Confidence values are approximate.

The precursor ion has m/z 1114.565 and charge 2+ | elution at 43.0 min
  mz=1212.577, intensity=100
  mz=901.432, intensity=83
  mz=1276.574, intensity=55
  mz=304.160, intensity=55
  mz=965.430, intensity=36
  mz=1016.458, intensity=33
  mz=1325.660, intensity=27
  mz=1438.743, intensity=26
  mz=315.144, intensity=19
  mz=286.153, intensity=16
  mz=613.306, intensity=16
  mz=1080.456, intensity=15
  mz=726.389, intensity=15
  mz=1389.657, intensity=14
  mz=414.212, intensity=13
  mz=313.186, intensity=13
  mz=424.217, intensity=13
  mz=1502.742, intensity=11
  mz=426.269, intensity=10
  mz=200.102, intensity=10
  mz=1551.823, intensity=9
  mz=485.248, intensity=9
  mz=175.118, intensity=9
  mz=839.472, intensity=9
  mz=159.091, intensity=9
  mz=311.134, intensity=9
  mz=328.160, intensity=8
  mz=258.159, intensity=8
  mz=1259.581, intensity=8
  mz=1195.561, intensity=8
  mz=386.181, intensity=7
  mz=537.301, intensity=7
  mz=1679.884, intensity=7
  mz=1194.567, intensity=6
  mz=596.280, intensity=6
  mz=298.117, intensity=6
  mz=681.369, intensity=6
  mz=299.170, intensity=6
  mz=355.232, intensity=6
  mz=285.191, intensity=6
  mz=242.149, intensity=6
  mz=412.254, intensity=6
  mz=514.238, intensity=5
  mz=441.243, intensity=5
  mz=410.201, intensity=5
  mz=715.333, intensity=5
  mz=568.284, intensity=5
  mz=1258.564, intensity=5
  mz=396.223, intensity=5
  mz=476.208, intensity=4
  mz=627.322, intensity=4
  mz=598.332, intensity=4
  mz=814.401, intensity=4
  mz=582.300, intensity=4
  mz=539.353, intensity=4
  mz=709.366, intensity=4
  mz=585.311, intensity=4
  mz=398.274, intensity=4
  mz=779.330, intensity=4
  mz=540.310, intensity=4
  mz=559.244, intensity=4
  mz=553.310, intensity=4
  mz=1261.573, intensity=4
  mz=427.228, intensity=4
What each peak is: 159.091 = immonium W | 175.118 = y1 | 200.102 = internal AGA | 242.149 = internal GAI | 258.159 = a2 | 286.153 = b2 | 304.160 = y2 | 313.186 = internal AGAI | 328.160 = internal QAGA | 355.232 = internal GAIL | 386.181 = internal WQA | 414.212 = b3 | 476.208 = y4 | 485.248 = b4 | 559.244 = y5-CH4SO | 585.311 = a6 | 596.280 = b6-NH3 | 613.306 = b6 | 709.366 = b7-NH3 | 715.333 = y7-CH4SO | 726.389 = b7 | 779.330 = y7 | 814.401 = y8-CH4SO | 839.472 = b8 | 901.432 = y9-CH4SO | 965.430 = y9 | 1016.458 = y10-CH4SO | 1080.456 = y10 | 1212.577 = y12-CH4SO | 1258.564 = y12-H2O | 1276.574 = y12 | 1325.660 = y13-CH4SO | 1389.657 = y13 | 1438.743 = y14-CH4SO | 1502.742 = y14 | 1551.823 = y15-CH4SO | 1679.884 = y17-CH4SO
Possible peptides:
#1 VWQAGAILLPVN[Deamidated]SVGVM[Oxidation]GDER, probability 99%
Modifications: deamidation on N12 and oxidation on M17
Calculated mass: 2227.1307 Da
Matched intensity: 79%
Cleavages seen: 13 of 20
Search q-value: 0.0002
Source protein: GMP synthase [glutamine-hydrolyzing] (guaA, A5FHB4)
Residues: 428-448
Observed mass: 2227.115 Da
Residues the ladder does not order: V1-W2, G5-A6, P10-V11, S13-V14, G15-M17, G18-D19

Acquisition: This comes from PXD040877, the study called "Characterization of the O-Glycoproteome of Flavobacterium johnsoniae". Taxonomy: Flavobacterium johnsoniae UW101. Conditions of this sample: strain: UW101; material: soluble fraction; extract: SDS-PAGE gel bands, trypsin digest. The protease here was trypsin. Analysis was carried out on Orbitrap Fusion Lumos.